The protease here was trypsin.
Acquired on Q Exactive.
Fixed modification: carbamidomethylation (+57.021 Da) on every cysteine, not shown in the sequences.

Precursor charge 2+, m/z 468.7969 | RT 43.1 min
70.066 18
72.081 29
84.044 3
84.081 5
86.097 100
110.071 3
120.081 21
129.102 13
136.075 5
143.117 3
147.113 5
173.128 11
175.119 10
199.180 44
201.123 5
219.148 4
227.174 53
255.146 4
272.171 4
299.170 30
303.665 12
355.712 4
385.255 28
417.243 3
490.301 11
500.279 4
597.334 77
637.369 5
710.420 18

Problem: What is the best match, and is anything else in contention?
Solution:
  LLLPDIPR | firm

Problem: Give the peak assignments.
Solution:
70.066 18 imm(P)
72.081 29 n/a
84.044 3 n/a
84.081 5 n/a
86.097 100 imm(L/I)
110.071 3 n/a
120.081 21 n/a
129.102 13 n/a
136.075 5 n/a
143.117 3 n/a
147.113 5 n/a
173.128 11 n/a
175.119 10 y1
199.180 44 a2
201.123 5 n/a
219.148 4 n/a
227.174 53 b2
255.146 4 y2-NH3
272.171 4 y2
299.170 30 y5^2
303.665 12 n/a
355.712 4 y6^2
385.255 28 y3
417.243 3 n/a
490.301 11 n/a
500.279 4 y4
597.334 77 y5
637.369 5 n/a
710.420 18 y6

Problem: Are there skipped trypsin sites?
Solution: Missed cleavages: none.

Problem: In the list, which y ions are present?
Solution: y1, y2, y3, y4, y5 and y6.

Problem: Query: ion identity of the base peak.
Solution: m/z 86.097 is assigned as imm(L/I), that is, the immonium ion of leucine or isoleucine.